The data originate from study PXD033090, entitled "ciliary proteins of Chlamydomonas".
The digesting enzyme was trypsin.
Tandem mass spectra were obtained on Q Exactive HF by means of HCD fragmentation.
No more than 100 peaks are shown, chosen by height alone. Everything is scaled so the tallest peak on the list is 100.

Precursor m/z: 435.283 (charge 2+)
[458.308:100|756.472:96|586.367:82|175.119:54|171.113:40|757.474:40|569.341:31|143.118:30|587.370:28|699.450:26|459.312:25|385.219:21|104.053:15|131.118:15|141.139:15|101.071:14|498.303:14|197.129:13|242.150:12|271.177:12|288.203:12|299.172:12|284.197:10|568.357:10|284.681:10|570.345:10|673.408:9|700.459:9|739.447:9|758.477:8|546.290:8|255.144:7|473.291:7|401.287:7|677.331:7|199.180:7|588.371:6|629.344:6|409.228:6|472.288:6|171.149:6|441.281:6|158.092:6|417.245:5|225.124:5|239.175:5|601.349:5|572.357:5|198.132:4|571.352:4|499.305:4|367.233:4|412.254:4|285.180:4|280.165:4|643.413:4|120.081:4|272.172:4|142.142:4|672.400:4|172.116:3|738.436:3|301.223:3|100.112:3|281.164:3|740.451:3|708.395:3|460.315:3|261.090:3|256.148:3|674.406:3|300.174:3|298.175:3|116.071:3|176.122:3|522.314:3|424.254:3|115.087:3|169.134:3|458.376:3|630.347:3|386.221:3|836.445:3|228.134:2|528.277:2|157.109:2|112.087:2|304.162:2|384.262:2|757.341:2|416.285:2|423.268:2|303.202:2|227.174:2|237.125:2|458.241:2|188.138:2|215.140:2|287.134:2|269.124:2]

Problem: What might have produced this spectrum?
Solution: LGLQGLLR
Confidence in the match: 99%

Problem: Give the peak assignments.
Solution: 101.071 = imm(Q) | 112.087 = imm(R-NH3) | 143.118 = a(2) | 157.109 = y(1)-H2O | 158.092 = y(1)-NH3 | 171.113 = b(2) | 172.116 = b(2) isotope | 175.119 = y(1) | 176.122 = y(1) isotope | 199.180 = internal LL-CO | 227.174 = internal LL | 242.150 = internal LQ | 271.177 = y(2)-NH3 | 284.197 = b(3) | 288.203 = y(2) | 299.172 = internal GLQ | 300.174 = internal GLQ isotope | 384.262 = y(3)-NH3 | 401.287 = y(3) | 412.254 = b(4) | 441.281 = y(4)-NH3 | 458.308 = y(4) | 459.312 = y(4) isotope | 460.315 = y(4) 2nd isotope | 569.341 = y(5)-NH3 | 570.345 = y(5)-NH3 isotope | 571.352 = y(5)-NH3 2nd isotope | 586.367 = y(5) | 587.370 = y(5) isotope | 588.371 = y(5) 2nd isotope | 699.450 = y(6) | 700.459 = y(6) isotope | 739.447 = y(7)-NH3 | 740.451 = y(7)-NH3 isotope | 756.472 = y(7) | 757.474 = y(7) isotope | 758.477 = y(7) 2nd isotope

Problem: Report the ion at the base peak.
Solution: Identity of m/z 458.308: y(4) - the last 4 residues (GLLR), charge 1+.

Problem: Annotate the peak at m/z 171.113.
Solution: Ion b(2) is the peak at m/z 171.113: the first 2 residues (LG), charge 1+.

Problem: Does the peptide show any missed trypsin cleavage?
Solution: No missed sites.

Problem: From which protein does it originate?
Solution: Nuclear gene (Q39605), residues 321 to 328 (shared; other genes: 1).